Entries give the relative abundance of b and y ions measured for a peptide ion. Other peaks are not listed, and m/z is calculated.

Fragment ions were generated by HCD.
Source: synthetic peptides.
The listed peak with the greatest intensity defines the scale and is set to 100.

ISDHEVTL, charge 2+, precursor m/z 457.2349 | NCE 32
132.102 : 100 = y1+ | 201.123 : 28 = b2+ | 227.108 : 2 = b4++ | 233.150 : 83 = y2+ | 291.630 : 9 = b5++ | 453.209 : 28 = b4+
582.252 : 80 = b5+ | 598.320 : 26 = y5+ | 681.320 : 38 = b6+ | 713.346 : 15 = y6+ | 782.368 : 43 = b7+ | 800.378 : 74 = y7+

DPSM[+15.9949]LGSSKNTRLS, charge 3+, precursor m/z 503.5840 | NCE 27
106.050 : 13 = y1+ | 213.087 : 21 = b2+ | 300.119 : 8 = b3+ | 359.714 : 3 = y6++ | 403.230 : 6 = y7++ | 446.746 : 10 = y8++
447.154 : 3 = b4+ | 475.257 : 50 = y9++ | 531.799 : 40 = y10++ | 560.238 : 3 = b5+ | 590.326 : 15 = y5+ | 605.316 : 27 = y11++
648.832 : 100 = y12++ | 697.359 : 6 = y13++ | 702.351 : 5 = b13++ | 949.506 : 2 = y9+

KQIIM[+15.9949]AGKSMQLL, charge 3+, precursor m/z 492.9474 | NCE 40
132.102 : 100 = y1+ | 245.186 : 23 = y2+ | 257.161 : 16 = b2+ | 315.686 : 7 = b5++ | 370.245 : 43 = b3+ | 443.763 : 2 = b8++
483.329 : 43 = b4+ | 487.279 : 13 = b9++ | 504.285 : 2 = y4+ | 552.799 : 3 = b10++ | 630.364 : 10 = b5+ | 701.401 : 8 = b6+
758.423 : 14 = b7+ | 776.433 : 7 = y7+ | 886.518 : 6 = b8+

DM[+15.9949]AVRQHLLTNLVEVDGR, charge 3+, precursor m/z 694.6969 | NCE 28
175.119 : 6 = y1+ | 232.140 : 52 = y2+ | 263.070 : 6 = b2+ | 427.701 : 73 = b7++ | 446.236 : 15 = y4+ | 484.243 : 85 = b8++
540.785 : 45 = b9++ | 575.278 : 55 = y5+ | 591.308 : 27 = b10++ | 648.330 : 45 = b11++ | 674.347 : 100 = y6+ | 704.872 : 52 = b12++
717.335 : 9 = b6+ | 754.406 : 15 = b13++ | 787.431 : 30 = y7+ | 818.927 : 9 = b14++ | 854.394 : 33 = b7+ | 874.992 : 3 = y15++
901.474 : 42 = y8+ | 910.510 : 6 = y16++ | 925.975 : 9 = b16++ | 967.478 : 12 = b8+ | 1002.521 : 73 = y9+ | 1080.562 : 6 = b9+
1115.605 : 45 = y10+

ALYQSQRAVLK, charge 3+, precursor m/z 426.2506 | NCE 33
147.113 : 86 = y1+ | 185.128 : 37 = b2+ | 260.197 : 52 = y2+ | 357.735 : 2 = y6++ | 359.265 : 4 = y3+ | 401.251 : 25 = y7++
424.225 : 3 = b7++ | 430.302 : 5 = y4+ | 465.280 : 44 = y8++ | 546.812 : 92 = y9++ | 586.404 : 6 = y5+ | 603.354 : 9 = y10++
714.462 : 11 = y6+ | 801.494 : 100 = y7+ | 847.442 : 3 = b7+ | 929.553 : 25 = y8+ | 1092.616 : 2 = y9+

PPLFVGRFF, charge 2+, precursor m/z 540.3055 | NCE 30
166.086 : 3 = y1+ | 195.113 : 10 = b2+ | 308.197 : 12 = b3+ | 313.155 : 3 = y2+ | 384.232 : 8 = b7++ | 386.711 : 2 = y6++
443.253 : 2 = y7++ | 455.265 : 11 = b4+ | 457.766 : 3 = b8++ | 491.779 : 100 = y8++ | 526.277 : 28 = y4+ | 554.334 : 6 = b5+
625.346 : 43 = y5+ | 772.414 : 100 = y6+ | 885.498 : 51 = y7+ | 982.551 : 85 = y8+

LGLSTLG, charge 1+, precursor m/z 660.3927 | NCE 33
171.113 : 40 = b2+ | 189.123 : 69 = y2+ | 284.197 : 100 = b3+ | 290.171 : 19 = y3+ | 371.229 : 32 = b4+ | 377.203 : 15 = y4+
472.277 : 58 = b5+ | 490.287 : 4 = y5+ | 547.309 : 3 = y6+ | 585.361 : 12 = b6+

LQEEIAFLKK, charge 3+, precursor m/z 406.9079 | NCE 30
147.113 : 44 = y1+ | 194.650 : 2 = y3++ | 242.150 : 46 = b2+ | 268.184 : 13 = y4++ | 275.208 : 61 = y2+ | 303.702 : 15 = y5++
360.244 : 11 = y6++ | 371.193 : 19 = b3+ | 388.292 : 51 = y3+ | 424.766 : 5 = y7++ | 489.287 : 7 = y8++ | 500.235 : 36 = b4+
535.360 : 79 = y4+ | 553.316 : 3 = y9++ | 606.397 : 100 = y5+ | 613.319 : 6 = b5+ | 684.356 : 2 = b6+ | 719.481 : 30 = y6+
848.524 : 13 = y7+ | 977.567 : 3 = y8+